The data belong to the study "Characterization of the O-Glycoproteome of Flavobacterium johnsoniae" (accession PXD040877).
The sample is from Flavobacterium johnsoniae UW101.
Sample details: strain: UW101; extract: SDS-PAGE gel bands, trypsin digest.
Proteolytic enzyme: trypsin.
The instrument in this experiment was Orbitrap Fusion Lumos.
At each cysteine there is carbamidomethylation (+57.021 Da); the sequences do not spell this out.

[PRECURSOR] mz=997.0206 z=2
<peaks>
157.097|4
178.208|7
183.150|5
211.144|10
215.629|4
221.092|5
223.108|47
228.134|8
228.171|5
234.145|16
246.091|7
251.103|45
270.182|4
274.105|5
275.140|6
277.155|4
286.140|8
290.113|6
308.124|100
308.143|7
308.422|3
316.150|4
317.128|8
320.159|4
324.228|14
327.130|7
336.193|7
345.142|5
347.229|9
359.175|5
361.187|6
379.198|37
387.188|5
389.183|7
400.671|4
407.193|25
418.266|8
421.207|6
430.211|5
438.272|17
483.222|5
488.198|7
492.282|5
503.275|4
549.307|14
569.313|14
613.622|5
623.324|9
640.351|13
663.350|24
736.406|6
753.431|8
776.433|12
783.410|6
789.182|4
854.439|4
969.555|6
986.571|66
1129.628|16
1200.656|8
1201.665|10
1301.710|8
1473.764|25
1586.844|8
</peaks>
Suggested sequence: SYGVLGDTAE[Methyl]PLLNMAISK (90%)
Formula: C88H145N21O29S
Theoretical neutral mass: 1992.0238 Da
Precursor error: +1.4 ppm
Share of listed intensity explained: 83%
Protein: Peptidase S41, subfamily S41A unassigned peptidases (Fjoh_0093, A5FNT1)
Residues: 425-443
Taxon: Flavobacterium johnsoniae
Stretches of unproven order: S1-Y2, G6-D7, P11-L12, S18-K19
Matched peaks:
ion	m/z
y2	234.15
y3	347.23
y4	418.27
y5	549.31
y6	663.35
y7	776.43
y9	986.57
y10	1129.63
y11	1200.66
y12	1301.71
y14	1473.76
y15	1586.84
b2	251.10
b3	308.12
b4	407.19
b3-H2O	290.11
b4-H2O	389.18
a2	223.11
a4	379.20
internal GV	157.10
internal PL-CO	183.15
internal PL	211.14
internal YG	221.09
internal LN	228.13
internal NM	246.09
internal GVL	270.18
internal GDT	274.11
internal LGD	286.14
internal TAE[Methyl]	316.15
internal NMA	317.13
internal YGV	320.16
internal PLL	324.23
internal GDTA	345.14
internal LNM	359.18
internal LGDT	387.19
internal LNMA	430.21
internal PLLN	438.27
internal PLLNM	569.31
internal PLLNMA	640.35
y11 iso1	1201.67